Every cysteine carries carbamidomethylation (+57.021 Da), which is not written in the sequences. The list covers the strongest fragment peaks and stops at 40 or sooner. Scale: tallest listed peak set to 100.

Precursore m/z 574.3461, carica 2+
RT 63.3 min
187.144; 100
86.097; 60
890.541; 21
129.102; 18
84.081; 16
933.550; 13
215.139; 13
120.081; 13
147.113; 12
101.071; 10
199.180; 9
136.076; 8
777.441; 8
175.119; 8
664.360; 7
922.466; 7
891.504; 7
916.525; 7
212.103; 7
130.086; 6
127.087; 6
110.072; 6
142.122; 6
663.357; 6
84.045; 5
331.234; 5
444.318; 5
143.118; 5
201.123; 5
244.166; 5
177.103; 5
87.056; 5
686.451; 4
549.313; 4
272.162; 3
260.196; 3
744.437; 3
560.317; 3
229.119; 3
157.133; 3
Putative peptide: TIGFNK[Carbamyl]IALK
Probability correct: 0.85
Molecular formula: C53H90N14O14
Intensity explained: 65%
Cleavages seen: 6 of 9
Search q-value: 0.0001
Taxon: Dreissena polymorpha
Residues the ladder does not order: T1-I2, F4-K6
Interpreted peaks: 84.081 [imm(K-17)] | 86.097 [imm(L/I)] | 87.056 [imm(N)] | 120.081 [imm(F)] | 129.102 [y1-18] | 130.086 [y1-17] | 147.113 [y1] | 187.144 [a2] | 215.139 [b2] | 244.166 [a3] | 260.196 [y2] | 272.162 [b3] | 331.234 [y3] | 444.318 [y4] | 916.525 [y8-17] | 933.550 [y8]

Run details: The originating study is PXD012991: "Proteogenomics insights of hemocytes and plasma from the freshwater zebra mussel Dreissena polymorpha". Sample: Dreissena polymorpha. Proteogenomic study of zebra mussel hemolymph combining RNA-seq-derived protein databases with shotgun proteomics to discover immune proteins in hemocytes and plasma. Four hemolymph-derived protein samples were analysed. Proteolysis was carried out with trypsin. The mass spectrometer was Q Exactive.